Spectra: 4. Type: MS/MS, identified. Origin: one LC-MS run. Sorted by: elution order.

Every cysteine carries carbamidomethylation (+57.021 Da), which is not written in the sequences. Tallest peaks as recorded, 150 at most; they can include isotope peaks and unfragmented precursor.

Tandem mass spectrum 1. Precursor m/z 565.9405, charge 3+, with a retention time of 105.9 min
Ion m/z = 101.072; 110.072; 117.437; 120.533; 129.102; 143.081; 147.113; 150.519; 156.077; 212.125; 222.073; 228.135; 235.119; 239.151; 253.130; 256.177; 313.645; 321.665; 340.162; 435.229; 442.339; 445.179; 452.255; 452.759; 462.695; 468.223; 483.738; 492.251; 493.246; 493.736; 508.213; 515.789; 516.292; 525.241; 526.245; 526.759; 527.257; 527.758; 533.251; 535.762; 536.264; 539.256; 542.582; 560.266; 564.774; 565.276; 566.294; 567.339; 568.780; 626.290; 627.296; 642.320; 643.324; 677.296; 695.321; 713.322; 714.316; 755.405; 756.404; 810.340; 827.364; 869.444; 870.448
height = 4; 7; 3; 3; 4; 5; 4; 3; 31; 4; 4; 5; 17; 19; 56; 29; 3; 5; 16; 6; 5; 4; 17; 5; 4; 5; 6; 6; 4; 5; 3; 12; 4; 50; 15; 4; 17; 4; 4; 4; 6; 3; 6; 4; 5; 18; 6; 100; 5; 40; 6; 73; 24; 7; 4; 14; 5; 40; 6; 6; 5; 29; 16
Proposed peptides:
1. VRPSSDLNNSTGQSPH	very high, 99%
Error: +1.4 ppm; Protein match: MAP/microtubule affinity-regulating kinase 3 (MARK3, P27448); Protein positions: 387-402; Organism: Homo sapiens; Stretches of unproven order: V1-R2, P3-D6
Annotated peaks: 101.072 [Imm-Q] | 110.072 [Imm-H] | 156.077 [y1] | 228.135 [int. LN] | 235.119 [y2-H2O] | 239.151 [b2-NH3] | 253.130 [y2] | 256.177 [b2] | 313.645 [y6++] | 321.665 [b6++] | 340.162 [y3] | 435.229 [b8++] | 462.695 [y9-NH3++] | 468.223 [y4] | 483.738 [b9-NH3++] | 492.251 [b9++] | 508.213 [y5-NH3] | 525.241 [y5] | 526.245 [y5 isotope] | 526.759 [b10-H2O++] | 527.257 [b10-NH3++] | 527.758 [b10-NH3++ isotope] | 535.762 [b10++] | 560.266 [p-NH3+++] | 626.290 [y6] | 627.296 [y6 isotope] | 642.320 [b6] | 643.324 [b6 isotope] | 713.322 [y7] | 755.405 [b7] | 756.404 [b7 isotope] | 810.340 [y8-NH3] | 827.364 [y8] | 869.444 [b8] | 870.448 [b8 isotope]

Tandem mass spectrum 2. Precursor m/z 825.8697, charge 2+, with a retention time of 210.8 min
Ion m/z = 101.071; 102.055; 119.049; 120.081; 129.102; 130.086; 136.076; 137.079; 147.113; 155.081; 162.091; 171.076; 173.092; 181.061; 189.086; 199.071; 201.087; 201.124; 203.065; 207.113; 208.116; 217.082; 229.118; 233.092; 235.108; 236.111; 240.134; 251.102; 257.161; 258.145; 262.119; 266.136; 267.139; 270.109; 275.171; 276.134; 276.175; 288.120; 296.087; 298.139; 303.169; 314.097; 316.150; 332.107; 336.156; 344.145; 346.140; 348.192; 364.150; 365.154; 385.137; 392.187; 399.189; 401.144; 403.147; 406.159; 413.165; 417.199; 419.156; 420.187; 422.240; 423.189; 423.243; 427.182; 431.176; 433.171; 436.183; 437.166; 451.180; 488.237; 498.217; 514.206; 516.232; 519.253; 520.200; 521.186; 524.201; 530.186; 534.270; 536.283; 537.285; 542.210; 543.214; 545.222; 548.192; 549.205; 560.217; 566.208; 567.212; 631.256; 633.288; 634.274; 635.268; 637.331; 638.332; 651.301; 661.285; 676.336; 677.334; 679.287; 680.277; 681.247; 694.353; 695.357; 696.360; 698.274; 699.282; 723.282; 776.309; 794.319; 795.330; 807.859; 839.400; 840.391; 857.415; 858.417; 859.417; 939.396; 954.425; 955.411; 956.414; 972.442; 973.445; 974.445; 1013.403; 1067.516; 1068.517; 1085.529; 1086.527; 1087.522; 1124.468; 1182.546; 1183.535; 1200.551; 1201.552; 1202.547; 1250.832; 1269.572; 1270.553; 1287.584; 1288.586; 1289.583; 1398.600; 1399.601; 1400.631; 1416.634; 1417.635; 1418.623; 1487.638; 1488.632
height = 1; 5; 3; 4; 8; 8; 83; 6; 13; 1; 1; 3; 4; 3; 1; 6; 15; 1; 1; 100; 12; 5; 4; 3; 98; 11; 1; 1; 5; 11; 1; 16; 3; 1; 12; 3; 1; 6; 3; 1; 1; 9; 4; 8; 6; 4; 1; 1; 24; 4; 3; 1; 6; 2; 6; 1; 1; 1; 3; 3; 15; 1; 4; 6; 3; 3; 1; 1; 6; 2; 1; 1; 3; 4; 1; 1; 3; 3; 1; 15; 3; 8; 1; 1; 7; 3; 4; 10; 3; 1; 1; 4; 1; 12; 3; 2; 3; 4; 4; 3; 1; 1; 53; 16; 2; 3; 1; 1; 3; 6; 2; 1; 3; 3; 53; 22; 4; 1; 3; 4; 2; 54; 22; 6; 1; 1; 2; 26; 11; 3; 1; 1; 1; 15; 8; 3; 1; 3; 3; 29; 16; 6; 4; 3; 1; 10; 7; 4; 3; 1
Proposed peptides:
1. YAESDLDYGTNFQK	very high, 99%
Error: +2.4 ppm; Protein match: Ephrin type-A receptor 2 (EPHA2, P29317); Protein positions: 123-136; Organism: Homo sapiens; Stretches of unproven order: Y1-A2
Annotated peaks: 101.071 [Imm-Q] | 102.055 [Imm-E] | 120.081 [Imm-F] | 129.102 [y1-H2O] | 130.086 [y1-NH3] | 136.076 [Imm-Y] | 137.079 [Imm-Y isotope] | 147.113 [y1] | 173.092 [int. AE-CO] | 189.086 [int. ES-CO] | 199.071 [int. ES-H2O] | 201.087 [int. AE] | 201.124 [int. DL-CO] | 203.065 [int. SD] | 207.113 [a2] | 208.116 [a2 isotope] | 217.082 [int. ES] | 229.118 [int. DL] | 235.108 [b2] | 236.111 [b2 isotope] | 257.161 [y2-H2O] | 258.145 [y2-NH3] | 262.119 [int. NF] | 270.109 [int. AES-H2O] | 275.171 [y2] | 276.134 [int. FQ] | 276.175 [y2 isotope] | 288.120 [int. AES] | 298.139 [int. SDL-H2O] | 314.097 [int. ESD-H2O] | 316.150 [int. SDL] | 332.107 [int. ESD] | 336.156 [a3] | 344.145 [int. DLD] | 346.140 [b3-H2O] | 364.150 [b3] | 365.154 [b3 isotope] | 403.147 [int. AESD] | 420.187 [int. GTNF] | 422.240 [y3] | 423.189 [a4] | 423.243 [y3 isotope] | 431.176 [int. SDLD] | 433.171 [b4-H2O] | 436.183 [int. YGTN] | 437.166 [int. DYGT] | 451.180 [b4] | 519.253 [y4-NH3] | 536.283 [y4] | 537.285 [y4 isotope] | 566.208 [b5] | 567.212 [b5 isotope] | 637.331 [y5] | 638.332 [y5 isotope] | 651.301 [a6] | 661.285 [b6-H2O] | 676.336 [y6-H2O] | 679.287 [b6] | 694.353 [y6] | 695.357 [y6 isotope] | 696.360 [y6 2nd isotope] | 776.309 [b7-H2O] | 794.319 [b7] | 795.330 [b7 isotope] | 839.400 [y7-H2O] | 840.391 [y7-NH3] | 857.415 [y7] | 858.417 [y7 isotope] | 859.417 [y7 2nd isotope] | 954.425 [y8-H2O] | 955.411 [y8-NH3] | 956.414 [y8-NH3 isotope] | 972.442 [y8] | 973.445 [y8 isotope] | 974.445 [y8 2nd isotope] | 1067.516 [y9-H2O] | 1085.529 [y9] | 1086.527 [y9 isotope] | 1087.522 [y9 2nd isotope] | 1182.546 [y10-H2O] | 1183.535 [y10-NH3] | 1200.551 [y10] | 1201.552 [y10 isotope] | 1202.547 [y10 2nd isotope] | 1269.572 [y11-H2O] | 1270.553 [y11-NH3] | 1287.584 [y11] | 1288.586 [y11 isotope] | 1289.583 [y11 2nd isotope] | 1416.634 [y12] | 1417.635 [y12 isotope]

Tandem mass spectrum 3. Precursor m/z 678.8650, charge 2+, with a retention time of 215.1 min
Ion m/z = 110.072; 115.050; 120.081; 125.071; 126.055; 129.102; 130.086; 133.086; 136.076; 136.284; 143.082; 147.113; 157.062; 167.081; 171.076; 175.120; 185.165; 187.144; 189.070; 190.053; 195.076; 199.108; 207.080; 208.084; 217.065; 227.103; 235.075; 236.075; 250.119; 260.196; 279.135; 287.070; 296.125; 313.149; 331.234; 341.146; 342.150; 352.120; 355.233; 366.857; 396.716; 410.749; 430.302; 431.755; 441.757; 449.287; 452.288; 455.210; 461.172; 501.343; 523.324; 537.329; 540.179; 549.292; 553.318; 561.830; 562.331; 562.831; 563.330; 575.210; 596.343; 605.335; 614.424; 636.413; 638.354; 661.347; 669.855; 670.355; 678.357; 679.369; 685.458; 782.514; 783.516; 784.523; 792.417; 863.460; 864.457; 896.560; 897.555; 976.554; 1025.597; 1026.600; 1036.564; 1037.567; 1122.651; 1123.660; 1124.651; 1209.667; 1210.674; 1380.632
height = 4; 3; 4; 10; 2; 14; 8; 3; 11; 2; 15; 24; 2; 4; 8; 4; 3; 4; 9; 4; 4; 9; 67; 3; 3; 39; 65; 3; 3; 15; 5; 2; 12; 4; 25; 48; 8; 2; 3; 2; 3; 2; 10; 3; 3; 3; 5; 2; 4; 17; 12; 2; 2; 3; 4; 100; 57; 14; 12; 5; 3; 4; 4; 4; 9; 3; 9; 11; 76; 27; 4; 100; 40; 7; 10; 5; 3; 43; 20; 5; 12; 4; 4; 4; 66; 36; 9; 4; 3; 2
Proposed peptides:
1. M[Oxidation]SPENPALAVAIK	very high, 99%
Error: +2.6 ppm; Protein match: Focal adhesion kinase 1 (PTK2, Q05397); Protein positions: 442-454; Organism: Homo sapiens; Stretches of unproven order: none
Annotated peaks: 129.102 [y1-H2O] | 130.086 [y1-NH3] | 147.113 [y1] | 171.076 [b2-CH4SO] | 199.108 [int. PE-CO] | 207.080 [a2] | 208.084 [a2 isotope] | 217.065 [b2-H2O] | 227.103 [int. PE] | 235.075 [b2] | 236.075 [b2 isotope] | 260.196 [y2] | 331.234 [y3] | 341.146 [int. PEN] | 342.150 [int. PEN isotope] | 355.233 [int. ALAV] | 430.302 [y4] | 452.288 [int. PALAV] | 461.172 [b4] | 501.343 [y5] | 523.324 [int. PALAVA] | 553.318 [y11-NH3++] | 561.830 [y11++] | 562.331 [y11++ isotope] | 562.831 [y11++ 2nd isotope] | 563.330 [y11++ 3rd isotope] | 575.210 [b5] | 596.343 [y12-H2O++] | 605.335 [y12++] | 614.424 [y6] | 669.855 [p-H2O++] | 670.355 [p-NH3++] | 685.458 [y7] | 782.514 [y8] | 783.516 [y8 isotope] | 784.523 [y8 2nd isotope] | 896.560 [y9] | 1025.597 [y10] | 1026.600 [y10 isotope] | 1122.651 [y11] | 1123.660 [y11 isotope] | 1209.667 [y12] | 1210.674 [y12 isotope]

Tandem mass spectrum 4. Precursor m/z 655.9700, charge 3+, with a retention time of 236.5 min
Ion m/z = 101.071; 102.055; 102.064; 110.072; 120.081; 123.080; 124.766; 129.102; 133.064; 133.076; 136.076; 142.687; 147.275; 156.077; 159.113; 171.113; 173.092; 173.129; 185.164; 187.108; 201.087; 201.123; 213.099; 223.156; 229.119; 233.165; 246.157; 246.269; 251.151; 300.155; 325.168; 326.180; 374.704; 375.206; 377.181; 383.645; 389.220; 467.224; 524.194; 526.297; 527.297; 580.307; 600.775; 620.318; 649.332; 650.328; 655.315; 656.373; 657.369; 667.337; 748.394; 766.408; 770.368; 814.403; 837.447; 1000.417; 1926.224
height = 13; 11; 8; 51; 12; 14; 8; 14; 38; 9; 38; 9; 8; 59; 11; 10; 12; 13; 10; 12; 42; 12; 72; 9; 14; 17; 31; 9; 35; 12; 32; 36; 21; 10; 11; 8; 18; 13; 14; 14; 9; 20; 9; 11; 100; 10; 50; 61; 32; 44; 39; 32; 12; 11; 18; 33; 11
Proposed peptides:
1. HISQ[Deamidated]ISVAEDDDESLLGH	high, 90%
Error: -4.1 ppm; Protein match: Adenosine 5'-monophosphoramidase HINT1 (HINT1, P49773); Protein positions: 59-76; Organism: Homo sapiens; Stretches of unproven order: H1-I2, S3-Q4, D12-E13, S14-L15
Annotated peaks: 102.055 [Imm-E] | 110.072 [Imm-H] | 156.077 [y1] | 159.113 [int. SV-CO] | 171.113 [int. VA] | 173.092 [int. AE-CO] | 173.129 [int. IS-CO] | 187.108 [int. SV] | 201.087 [int. AE] | 201.123 [int. IS] | 213.099 [y2] | 223.156 [a2] | 251.151 [b2] | 300.155 [int. VAE] | 325.168 [b6-H2O++] | 326.180 [y3] | 374.704 [b7-H2O++] | 375.206 [b7-H2O++ isotope] | 467.224 [b4] | 526.297 [y5] | 527.297 [y5 isotope] | 580.307 [b5] | 649.332 [b6-H2O] | 667.337 [b6] | 748.394 [b7-H2O] | 766.408 [b7] | 770.368 [y7] | 837.447 [b8] | 1000.417 [y9]

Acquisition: This one is from Homo sapiens. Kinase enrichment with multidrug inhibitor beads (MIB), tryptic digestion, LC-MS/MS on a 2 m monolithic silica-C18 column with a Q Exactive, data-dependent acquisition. Sample details: extract: multidrug inhibitor bead kinase enrichment; method: 2 m monolithic silica-C18 column, Q Exactive. Fragmented using HCD.